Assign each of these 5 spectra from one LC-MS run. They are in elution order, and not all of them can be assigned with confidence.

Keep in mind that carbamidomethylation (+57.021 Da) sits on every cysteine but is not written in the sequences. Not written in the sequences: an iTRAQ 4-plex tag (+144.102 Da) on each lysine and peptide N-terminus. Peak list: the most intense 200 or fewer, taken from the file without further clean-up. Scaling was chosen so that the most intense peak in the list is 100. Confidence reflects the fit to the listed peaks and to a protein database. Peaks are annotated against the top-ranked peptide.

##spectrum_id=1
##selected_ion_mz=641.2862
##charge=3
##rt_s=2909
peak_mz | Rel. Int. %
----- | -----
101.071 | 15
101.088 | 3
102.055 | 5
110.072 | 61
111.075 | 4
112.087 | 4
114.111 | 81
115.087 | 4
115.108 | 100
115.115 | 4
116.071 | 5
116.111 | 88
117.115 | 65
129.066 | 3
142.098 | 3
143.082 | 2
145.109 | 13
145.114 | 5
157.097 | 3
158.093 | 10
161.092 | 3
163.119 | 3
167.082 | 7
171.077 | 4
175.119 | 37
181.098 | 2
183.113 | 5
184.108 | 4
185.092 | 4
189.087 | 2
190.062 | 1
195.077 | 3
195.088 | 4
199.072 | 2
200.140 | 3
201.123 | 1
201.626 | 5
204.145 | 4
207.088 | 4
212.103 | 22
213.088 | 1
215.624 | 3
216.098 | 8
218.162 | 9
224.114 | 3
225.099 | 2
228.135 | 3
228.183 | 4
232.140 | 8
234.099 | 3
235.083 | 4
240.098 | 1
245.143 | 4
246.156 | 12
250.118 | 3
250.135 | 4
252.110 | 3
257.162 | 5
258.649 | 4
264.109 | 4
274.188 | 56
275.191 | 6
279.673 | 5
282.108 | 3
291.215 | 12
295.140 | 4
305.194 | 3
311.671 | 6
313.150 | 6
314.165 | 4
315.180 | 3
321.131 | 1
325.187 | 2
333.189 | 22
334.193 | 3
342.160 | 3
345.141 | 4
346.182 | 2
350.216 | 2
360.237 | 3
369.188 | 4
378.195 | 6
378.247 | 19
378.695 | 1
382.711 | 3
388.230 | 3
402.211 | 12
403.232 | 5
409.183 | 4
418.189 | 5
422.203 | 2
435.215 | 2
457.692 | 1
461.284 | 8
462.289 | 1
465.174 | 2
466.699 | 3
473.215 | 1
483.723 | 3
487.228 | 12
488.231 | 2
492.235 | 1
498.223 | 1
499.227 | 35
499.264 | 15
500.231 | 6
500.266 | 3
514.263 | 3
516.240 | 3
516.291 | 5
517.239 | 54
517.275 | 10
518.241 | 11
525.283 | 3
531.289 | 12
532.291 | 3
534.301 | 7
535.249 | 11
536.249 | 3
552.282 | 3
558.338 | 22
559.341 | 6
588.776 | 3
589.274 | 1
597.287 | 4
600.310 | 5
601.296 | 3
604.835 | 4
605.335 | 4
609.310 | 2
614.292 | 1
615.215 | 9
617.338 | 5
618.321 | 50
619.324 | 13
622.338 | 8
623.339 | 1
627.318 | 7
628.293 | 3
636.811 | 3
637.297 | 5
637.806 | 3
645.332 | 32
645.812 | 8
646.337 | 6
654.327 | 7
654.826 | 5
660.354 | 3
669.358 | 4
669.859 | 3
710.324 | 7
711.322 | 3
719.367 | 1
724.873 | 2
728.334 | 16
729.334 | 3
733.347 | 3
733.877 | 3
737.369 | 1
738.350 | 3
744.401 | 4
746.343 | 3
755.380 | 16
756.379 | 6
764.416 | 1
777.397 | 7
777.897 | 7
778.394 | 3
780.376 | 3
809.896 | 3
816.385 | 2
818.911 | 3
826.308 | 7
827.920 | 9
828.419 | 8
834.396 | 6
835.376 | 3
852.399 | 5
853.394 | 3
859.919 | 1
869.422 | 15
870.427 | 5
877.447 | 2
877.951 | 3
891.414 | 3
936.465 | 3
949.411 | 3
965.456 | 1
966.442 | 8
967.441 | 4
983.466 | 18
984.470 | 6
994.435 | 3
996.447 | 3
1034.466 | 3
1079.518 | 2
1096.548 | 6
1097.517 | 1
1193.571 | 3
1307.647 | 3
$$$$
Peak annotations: 101.07 [imm. Q], 102.06 [imm. E], 110.07 [imm. H], 111.08 [imm. H 13C], 112.09 [imm. R-17], 114.11 [reporter], 115.11 [reporter], 115.12 [reporter], 116.11 [reporter], 117.12 [reporter], 145.11 [cleaved tag], 158.09 [y1-17], 175.12 [y1], 184.11 [int PN-28], 185.09 [int DP-28], 200.14 [int NL-28], 207.09 [int HS-18], 212.10 [int PN], 213.09 [int DP], 216.10 [int SQ], 218.16 [a1], 224.11 [int NH-28], 225.10 [int HS], 228.14 [int NL], 246.16 [b1], 252.11 [int NH], 257.16 [y2-17], 274.19 [y2], 275.19 [y2 13C], 305.19 [a2], 315.18 [b2-18], 325.19 [int PNL], 333.19 [b2], 334.19 [b2 13C], 345.14 [int SQE], 369.19 [y6-18^2], 378.20 [y6^2], 378.70 [y6^2 13C], 402.21 [b3-98], 403.23 [y3], 435.22 [y7^2], 483.72 [y8-17^2], 492.24 [y8^2], 514.26 [y4-17], 517.24 [b4-98], 518.24 [b4-98 13C], 531.29 [y4], 532.29 [y4 13C], 597.29 [y10-17^2], 600.31 [y5-18], 601.30 [y5-17], 614.29 [b5-98], 615.22 [b4], 618.32 [y5], 619.32 [y5 13C], 645.81 [y11-17^2], 654.33 [y11^2], 654.83 [y11^2 13C], 728.33 [b6-98], 729.33 [b6-98 13C], 737.37 [y6-18], 738.35 [y6-17], 755.38 [y6], 756.38 [y6 13C], 826.31 [b6], 852.40 [y7-17], 869.42 [y7], 870.43 [y7 13C], 965.46 [y8-18], 966.44 [y8-17], 967.44 [y8-17 13C], 983.47 [y8], 984.47 [y8 13C], 1079.52 [y9-17], 1096.55 [y9], 1193.57 [y10-17], 1307.65 [y11]
Assignment: TSS[Phospho]DPNLNNHSQEVR
Estimated confidence: confident, 98%
Lower-ranked matches: nothing close
Mods: phosphorylation on S3; Calculated monoisotopic mass: 1920.8449 Da; Bond coverage: 12 of 14; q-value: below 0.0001

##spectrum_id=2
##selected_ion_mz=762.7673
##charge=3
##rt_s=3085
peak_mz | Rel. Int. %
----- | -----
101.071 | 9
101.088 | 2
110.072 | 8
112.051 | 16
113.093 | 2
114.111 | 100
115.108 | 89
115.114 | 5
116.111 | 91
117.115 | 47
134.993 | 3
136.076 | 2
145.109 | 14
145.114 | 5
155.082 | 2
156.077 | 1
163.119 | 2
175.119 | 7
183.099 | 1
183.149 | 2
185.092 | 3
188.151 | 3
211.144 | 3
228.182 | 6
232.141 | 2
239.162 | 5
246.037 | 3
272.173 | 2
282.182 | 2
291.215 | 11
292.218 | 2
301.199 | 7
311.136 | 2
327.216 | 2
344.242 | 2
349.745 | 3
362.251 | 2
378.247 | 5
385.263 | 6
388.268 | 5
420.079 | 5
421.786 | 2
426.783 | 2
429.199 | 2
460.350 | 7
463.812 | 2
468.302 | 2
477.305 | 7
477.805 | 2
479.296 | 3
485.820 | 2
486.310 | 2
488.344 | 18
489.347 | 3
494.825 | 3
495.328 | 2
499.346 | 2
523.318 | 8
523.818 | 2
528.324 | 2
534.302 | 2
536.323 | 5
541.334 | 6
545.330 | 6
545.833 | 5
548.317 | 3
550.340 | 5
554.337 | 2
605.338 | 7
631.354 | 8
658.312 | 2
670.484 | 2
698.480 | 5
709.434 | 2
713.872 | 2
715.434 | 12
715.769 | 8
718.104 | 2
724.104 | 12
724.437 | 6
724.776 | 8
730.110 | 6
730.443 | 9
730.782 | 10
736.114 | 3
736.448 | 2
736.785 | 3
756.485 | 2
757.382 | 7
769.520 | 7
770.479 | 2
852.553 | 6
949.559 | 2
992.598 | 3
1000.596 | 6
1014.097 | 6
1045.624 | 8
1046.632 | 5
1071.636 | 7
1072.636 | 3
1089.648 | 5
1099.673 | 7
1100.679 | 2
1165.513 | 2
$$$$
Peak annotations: 101.07 [imm. Q], 114.11 [reporter], 115.11 [reporter], 115.11 [reporter], 116.11 [reporter], 117.12 [reporter], 145.11 [cleaved tag], 188.15 [a1], 282.18 [int PLA], 291.22 [y1], 292.22 [y1 13C], 349.75 [b4^2], 378.25 [y2], 385.26 [b5^2], 426.78 [b6-18^2], 460.35 [a2], 477.31 [b7-18^2], 477.81 [b7-18^2 13C], 479.30 [y3], 486.31 [b7^2], 488.34 [b2], 489.35 [b2 13C], 541.33 [b8-18^2], 545.33 [y8-98^2], 545.83 [y8-98^2 13C], 548.32 [y4-98], 550.34 [b8^2], 670.48 [a4], 698.48 [b4], 730.11 [p-98^3], 730.44 [p-98^3 13C], 730.78 [p-98^3 13C2], 769.52 [b5], 770.48 [b11^2], 852.55 [b6-18], 949.56 [b15-98^2], 992.60 [y7-98], 1089.65 [y8-98], 1099.67 [b8], 1100.68 [b8 13C]
Assignment: AKPLATTQPAKTS[Phospho]TSK
Estimated confidence: probable, 90%
Lower-ranked matches: AKPLATTQPAKT[Phospho]STSK (unlikely, 5%)
Mods: phosphorylation on S13; Calculated monoisotopic mass: 2285.2843 Da; Bond coverage: 9 of 15

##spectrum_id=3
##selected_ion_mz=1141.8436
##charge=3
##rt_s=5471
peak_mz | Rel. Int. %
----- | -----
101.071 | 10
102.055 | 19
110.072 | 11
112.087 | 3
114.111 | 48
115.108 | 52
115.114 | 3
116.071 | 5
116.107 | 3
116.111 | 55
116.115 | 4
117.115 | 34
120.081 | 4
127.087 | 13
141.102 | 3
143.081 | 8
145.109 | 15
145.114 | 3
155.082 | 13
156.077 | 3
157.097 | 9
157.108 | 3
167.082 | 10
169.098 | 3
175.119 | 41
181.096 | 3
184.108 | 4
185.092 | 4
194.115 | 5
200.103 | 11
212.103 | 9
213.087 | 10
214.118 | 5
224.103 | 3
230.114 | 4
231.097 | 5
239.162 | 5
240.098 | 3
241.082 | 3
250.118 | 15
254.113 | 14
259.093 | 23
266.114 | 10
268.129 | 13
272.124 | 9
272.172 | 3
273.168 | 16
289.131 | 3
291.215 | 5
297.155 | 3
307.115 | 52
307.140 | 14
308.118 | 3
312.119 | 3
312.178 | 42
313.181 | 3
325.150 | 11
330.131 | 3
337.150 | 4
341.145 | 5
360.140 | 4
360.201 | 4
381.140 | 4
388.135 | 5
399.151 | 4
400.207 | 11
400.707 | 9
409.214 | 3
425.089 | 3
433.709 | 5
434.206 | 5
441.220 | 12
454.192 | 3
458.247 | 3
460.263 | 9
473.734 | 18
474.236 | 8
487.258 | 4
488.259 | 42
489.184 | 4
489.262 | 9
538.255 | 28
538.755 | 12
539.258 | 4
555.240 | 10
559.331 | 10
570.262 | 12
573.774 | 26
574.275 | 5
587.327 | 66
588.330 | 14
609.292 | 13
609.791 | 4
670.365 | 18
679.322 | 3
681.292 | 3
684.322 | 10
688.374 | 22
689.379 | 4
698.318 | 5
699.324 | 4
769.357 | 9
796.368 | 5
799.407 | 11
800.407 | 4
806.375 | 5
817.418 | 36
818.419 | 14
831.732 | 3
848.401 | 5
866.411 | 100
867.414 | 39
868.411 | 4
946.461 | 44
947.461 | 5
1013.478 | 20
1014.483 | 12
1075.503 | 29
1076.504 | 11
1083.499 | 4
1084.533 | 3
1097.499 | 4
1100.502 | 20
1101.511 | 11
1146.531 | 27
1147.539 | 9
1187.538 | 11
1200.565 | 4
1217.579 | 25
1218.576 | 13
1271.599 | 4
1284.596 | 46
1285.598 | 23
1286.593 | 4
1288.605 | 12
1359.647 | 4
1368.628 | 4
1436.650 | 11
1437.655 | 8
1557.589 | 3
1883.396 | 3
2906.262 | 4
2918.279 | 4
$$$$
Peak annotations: 101.07 [imm. Q], 102.06 [imm. E], 110.07 [imm. H], 112.09 [imm. R-17], 114.11 [reporter], 115.11 [reporter], 115.11 [reporter], 116.11 [reporter], 116.11 [reporter], 116.12 [reporter], 117.12 [reporter], 120.08 [imm. F], 127.09 [int GP-28], 141.10 [int PA-28], 143.08 [int AA], 145.11 [cleaved tag], 155.08 [int GP], 157.10 [int PS-28], 157.11 [y1-18], 167.08 [int PS-18], 169.10 [int PA], 175.12 [y1], 185.09 [int PS], 200.10 [int AQ], 212.10 [int QT-18], 213.09 [int TE-18], 214.12 [int AAA], 230.11 [int QT], 231.10 [int TE], 241.08 [int EE-18], 254.11 [int EAA-18], 259.09 [int EE], 272.12 [int EAA], 273.17 [b1], 297.16 [int PAQ], 312.12 [int EEA-18], 312.18 [y2], 313.18 [y2 13C], 330.13 [int EEA], 360.14 [int TEE], 360.20 [b2], 388.14 [int EEE], 433.71 [y7^2], 441.22 [y3], 460.26 [a3], 488.26 [b3], 489.18 [int TEEE], 489.26 [b3 13C], 555.24 [int PAQEE], 559.33 [a4], 570.26 [y4], 587.33 [b4], 588.33 [b4 13C], 670.37 [b5-18], 681.29 [y5-17], 684.32 [y12-98^2], 688.37 [b5], 689.38 [b5 13C], 698.32 [y5], 699.32 [y5 13C], 769.36 [y6], 799.41 [b6-18], 800.41 [b6-18 13C], 817.42 [b6], 818.42 [b6 13C], 848.40 [y7-18], 866.41 [y7], 867.41 [y7 13C], 868.41 [y7 13C2], 946.46 [b7], 947.46 [b7 13C], 1013.48 [y8], 1014.48 [y8 13C], 1075.50 [b8], 1076.50 [b8 13C], 1100.50 [y9], 1101.51 [y9 13C], 1146.53 [b9], 1147.54 [b9 13C], 1187.54 [y10], 1217.58 [b10], 1218.58 [b10 13C], 1284.60 [y11], 1285.60 [y11 13C], 1286.59 [y11 13C2], 1288.61 [b11], 1359.65 [b12]
Assignment: QSQVTEEEAAAAQTEGPST[Phospho]PSSFPAQEEHR
Estimated confidence: probable, 90%
Lower-ranked matches: nothing close
Mods: phosphorylation on T19; Calculated monoisotopic mass: 3422.5022 Da; Bond coverage: 23 of 29

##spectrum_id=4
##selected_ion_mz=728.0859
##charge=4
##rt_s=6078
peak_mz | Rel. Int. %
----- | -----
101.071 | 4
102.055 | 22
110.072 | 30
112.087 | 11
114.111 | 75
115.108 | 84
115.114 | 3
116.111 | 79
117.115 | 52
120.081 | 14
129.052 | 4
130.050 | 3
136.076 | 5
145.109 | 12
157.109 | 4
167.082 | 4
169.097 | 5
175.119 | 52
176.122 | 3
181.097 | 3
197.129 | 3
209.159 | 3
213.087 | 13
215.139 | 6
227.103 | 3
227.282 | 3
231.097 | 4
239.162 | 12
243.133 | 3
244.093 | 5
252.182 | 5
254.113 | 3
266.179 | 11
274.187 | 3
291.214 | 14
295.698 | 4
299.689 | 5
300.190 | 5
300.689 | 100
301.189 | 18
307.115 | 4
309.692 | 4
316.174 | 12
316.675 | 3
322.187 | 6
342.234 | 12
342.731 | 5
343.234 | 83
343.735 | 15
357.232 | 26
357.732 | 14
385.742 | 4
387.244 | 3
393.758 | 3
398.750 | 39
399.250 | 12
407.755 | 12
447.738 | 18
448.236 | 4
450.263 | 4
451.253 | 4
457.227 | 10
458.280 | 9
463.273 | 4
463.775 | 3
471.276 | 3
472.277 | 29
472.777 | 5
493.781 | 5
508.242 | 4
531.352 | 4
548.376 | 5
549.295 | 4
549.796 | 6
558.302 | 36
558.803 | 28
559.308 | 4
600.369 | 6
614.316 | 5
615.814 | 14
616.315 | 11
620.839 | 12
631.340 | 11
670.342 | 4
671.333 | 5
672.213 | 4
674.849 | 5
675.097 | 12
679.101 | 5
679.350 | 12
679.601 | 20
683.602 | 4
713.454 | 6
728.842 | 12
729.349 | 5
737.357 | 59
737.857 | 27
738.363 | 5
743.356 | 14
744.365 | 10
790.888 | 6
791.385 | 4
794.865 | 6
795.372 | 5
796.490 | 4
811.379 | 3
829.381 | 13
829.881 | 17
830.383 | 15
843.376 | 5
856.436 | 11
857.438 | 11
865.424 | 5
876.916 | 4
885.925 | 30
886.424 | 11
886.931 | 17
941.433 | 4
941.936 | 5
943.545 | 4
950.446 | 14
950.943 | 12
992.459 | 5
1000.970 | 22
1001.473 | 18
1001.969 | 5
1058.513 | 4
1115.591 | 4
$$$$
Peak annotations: 102.06 [imm. E], 110.07 [imm. H], 112.09 [imm. R-17], 114.11 [reporter], 115.11 [reporter], 115.11 [reporter], 116.11 [reporter], 117.12 [reporter], 136.08 [imm. Y], 145.11 [cleaved tag], 157.11 [y1-18], 175.12 [y1], 176.12 [y1 13C], 197.13 [int IT-18], 209.16 [b1^2], 213.09 [int TE-18], 215.14 [int IT], 231.10 [int TE], 243.13 [int EI], 244.09 [int NE], 266.18 [b2^2], 300.69 [b3-98^2], 301.19 [b3-98^2 13C], 316.17 [y4^2], 316.68 [y4^2 13C], 357.23 [b4-98^2], 357.73 [b4-98^2 13C], 407.76 [b5-98^2], 447.74 [b5-18^2], 448.24 [b5-18^2 13C], 451.25 [y3-17], 457.23 [int YHR], 472.28 [b6-98^2], 472.78 [b6-98^2 13C], 493.78 [y7^2], 531.35 [b2], 549.30 [y8-18^2], 549.80 [y8-17^2], 558.30 [y8^2], 558.80 [y8^2 13C], 559.31 [y8^2 13C2], 600.37 [b3-98], 614.32 [y4-17], 615.81 [y9^2], 616.32 [y9^2 13C], 631.34 [y4], 671.33 [y10-18^2], 713.45 [b4-98], 737.36 [y11^2], 737.86 [y11^2 13C], 738.36 [y11^2 13C2], 743.36 [y5-17], 744.37 [y5-17 13C], 794.87 [y12^2], 795.37 [y12^2 13C], 829.38 [y13-98^2], 829.88 [y13-98^2 13C], 830.38 [y13-98^2 13C2], 856.44 [y6-17], 857.44 [y6-17 13C], 885.93 [y14-98^2], 886.42 [y14-98^2 13C], 886.93 [y14-98^2 13C2], 943.55 [b6-98], 950.45 [y15-98^2], 950.94 [y15-98^2 13C], 1000.97 [y16-98^2], 1001.47 [y16-98^2 13C], 1001.97 [y16-98^2 13C2], 1115.59 [y8]
Assignment: KNS[Phospho]ITEIS[Phospho]DNEDELLEYHRR
Estimated confidence: confident, 98%
Lower-ranked matches: nothing close
Mods: phosphorylation on S3 and phosphorylation on S8; Calculated monoisotopic mass: 2908.3249 Da; Bond coverage: 9 of 19

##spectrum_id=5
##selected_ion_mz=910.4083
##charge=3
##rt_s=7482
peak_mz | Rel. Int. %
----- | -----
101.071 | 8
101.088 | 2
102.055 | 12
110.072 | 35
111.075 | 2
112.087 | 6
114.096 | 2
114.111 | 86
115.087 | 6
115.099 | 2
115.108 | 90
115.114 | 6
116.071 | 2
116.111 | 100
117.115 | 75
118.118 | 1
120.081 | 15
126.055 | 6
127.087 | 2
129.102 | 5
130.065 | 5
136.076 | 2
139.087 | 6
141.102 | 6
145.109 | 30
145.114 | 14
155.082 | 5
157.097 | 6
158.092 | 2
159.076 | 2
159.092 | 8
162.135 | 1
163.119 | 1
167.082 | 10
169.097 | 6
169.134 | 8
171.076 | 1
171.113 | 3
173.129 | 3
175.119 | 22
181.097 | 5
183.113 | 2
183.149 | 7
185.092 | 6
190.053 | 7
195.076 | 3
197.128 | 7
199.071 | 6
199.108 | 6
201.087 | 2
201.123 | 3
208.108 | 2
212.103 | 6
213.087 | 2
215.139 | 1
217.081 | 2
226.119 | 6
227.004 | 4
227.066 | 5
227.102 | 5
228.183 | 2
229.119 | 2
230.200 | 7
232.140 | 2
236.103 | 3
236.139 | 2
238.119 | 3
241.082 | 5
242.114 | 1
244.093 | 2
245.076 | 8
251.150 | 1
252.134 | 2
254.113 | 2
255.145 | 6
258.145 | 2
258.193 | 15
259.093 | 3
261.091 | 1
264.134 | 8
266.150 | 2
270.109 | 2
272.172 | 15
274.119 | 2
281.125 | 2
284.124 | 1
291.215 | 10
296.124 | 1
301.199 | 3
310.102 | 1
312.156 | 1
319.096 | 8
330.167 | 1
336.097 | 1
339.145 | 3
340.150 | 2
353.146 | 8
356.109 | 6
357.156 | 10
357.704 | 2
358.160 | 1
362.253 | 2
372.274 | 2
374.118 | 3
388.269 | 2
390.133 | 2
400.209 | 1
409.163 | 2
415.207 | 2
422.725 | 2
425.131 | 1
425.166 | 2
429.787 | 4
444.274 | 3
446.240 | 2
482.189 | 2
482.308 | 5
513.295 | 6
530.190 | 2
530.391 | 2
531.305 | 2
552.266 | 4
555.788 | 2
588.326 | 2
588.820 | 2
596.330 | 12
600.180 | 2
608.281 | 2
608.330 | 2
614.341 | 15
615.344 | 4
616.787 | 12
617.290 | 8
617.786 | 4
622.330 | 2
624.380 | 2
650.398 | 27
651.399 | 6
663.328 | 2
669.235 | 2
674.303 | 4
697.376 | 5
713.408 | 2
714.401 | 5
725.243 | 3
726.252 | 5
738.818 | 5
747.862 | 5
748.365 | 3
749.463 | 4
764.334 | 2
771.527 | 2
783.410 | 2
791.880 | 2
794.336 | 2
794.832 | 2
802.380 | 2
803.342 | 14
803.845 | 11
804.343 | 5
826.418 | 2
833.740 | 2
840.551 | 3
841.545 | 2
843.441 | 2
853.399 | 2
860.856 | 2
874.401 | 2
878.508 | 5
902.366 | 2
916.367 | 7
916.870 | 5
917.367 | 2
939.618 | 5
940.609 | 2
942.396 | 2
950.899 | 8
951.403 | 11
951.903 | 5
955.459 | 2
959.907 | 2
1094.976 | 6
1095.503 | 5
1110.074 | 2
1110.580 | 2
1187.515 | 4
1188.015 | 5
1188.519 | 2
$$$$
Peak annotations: 102.06 [imm. E], 112.09 [imm. R-17], 114.11 [reporter], 115.11 [reporter], 115.11 [reporter], 116.11 [reporter], 117.12 [reporter], 118.12 [reporter 13C], 145.11 [cleaved tag], 158.09 [y1-17], 159.09 [imm. W], 175.12 [y1], 230.20 [a1], 255.15 [y2-17], 258.19 [b1], 272.17 [y2], 356.11 [int DEE-18], 357.70 [y6^2], 374.12 [int DEE], 390.13 [int EME], 444.27 [b2], 513.30 [b3-98], 552.27 [y9^2], 608.28 [y10-17^2], 614.34 [b4-98], 615.34 [b4-98 13C], 616.79 [y10^2], 617.29 [y10^2 13C], 617.79 [y10^2 13C2], 674.30 [y11^2], 697.38 [y6-17], 713.41 [b5-98], 714.40 [y6], 738.82 [y12^2], 794.34 [y13-18^2], 794.83 [y13-17^2], 803.34 [y13^2], 803.85 [y13^2 13C], 804.34 [y13^2 13C2], 826.42 [y7-17], 843.44 [y7], 860.86 [y14^2], 902.37 [y15-18^2], 950.90 [y16-18^2], 951.40 [y16-17^2], 951.90 [y16-17^2 13C], 955.46 [y8-17], 959.91 [y16^2], 1187.52 [y20-98^2], 1188.02 [y20-98^2 13C], 1188.52 [y20-98^2 13C2]
Assignment: IWS[Phospho]TVPTDEEDEMEEATNRPR
Estimated confidence: likely, 65%
Lower-ranked matches: IWST[Phospho]VPTDEEDEMEEATNRPR (unlikely, 15%); IWSTVPT[Phospho]DEEDEMEEATNRPR (unlikely, 10%)

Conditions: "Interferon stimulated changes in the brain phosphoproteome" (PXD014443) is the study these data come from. Sample source (organism): Mus musculus. Sample details: material: primary astrocytes; extract: singly phosphorylated peptides; fraction: 2. The proteins underwent trypsin digestion. What were the spectra measured on? Q Exactive.